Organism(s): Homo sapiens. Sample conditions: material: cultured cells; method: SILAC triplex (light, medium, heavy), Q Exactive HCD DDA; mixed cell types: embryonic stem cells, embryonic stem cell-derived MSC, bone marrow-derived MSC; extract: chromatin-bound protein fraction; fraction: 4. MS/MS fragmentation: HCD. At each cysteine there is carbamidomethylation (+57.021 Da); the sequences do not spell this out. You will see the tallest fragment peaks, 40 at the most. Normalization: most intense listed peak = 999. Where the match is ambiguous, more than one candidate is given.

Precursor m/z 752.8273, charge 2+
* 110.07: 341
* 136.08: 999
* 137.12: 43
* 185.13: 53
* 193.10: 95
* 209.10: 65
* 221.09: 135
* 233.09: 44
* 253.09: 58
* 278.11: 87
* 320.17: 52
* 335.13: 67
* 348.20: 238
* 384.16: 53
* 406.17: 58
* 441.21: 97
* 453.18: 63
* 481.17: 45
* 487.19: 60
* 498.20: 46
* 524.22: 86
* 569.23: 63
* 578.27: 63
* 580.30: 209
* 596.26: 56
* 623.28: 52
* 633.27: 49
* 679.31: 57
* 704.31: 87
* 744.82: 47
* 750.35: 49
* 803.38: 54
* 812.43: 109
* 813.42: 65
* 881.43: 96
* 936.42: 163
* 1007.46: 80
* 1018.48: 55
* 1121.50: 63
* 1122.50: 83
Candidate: YGYNAGEATHHAVD
Chance of being right: 0.99
Mods: none
Chemical formula: C65H89N19O23
Share of listed intensity explained: 65%
Backbone bonds with an ion: 8 of 13
Source protein: Spartin (SPART, Q8N0X7)
Protein positions: 579-592
Observed mass: 1503.640 Da
Residues whose order the peaks leave open: Y1-G2, G6-E7, H11-D14
Annotation:
  441.21 y4
  578.27 y5
  679.31 y6
  750.35 y7
  936.42 y9
  1007.46 y10
  1121.50 y11
  221.09 b2
  384.16 b3
  498.20 b4
  569.23 b5
  481.17 b4-NH3
  524.22 b10-NH3++
  193.10 a2
  209.10 int HA
  278.11 int YN
  335.13 int GYN
  406.17 int GYNA
  110.07 Imm-H
  136.08 Imm-Y
  1122.50 y11 M+1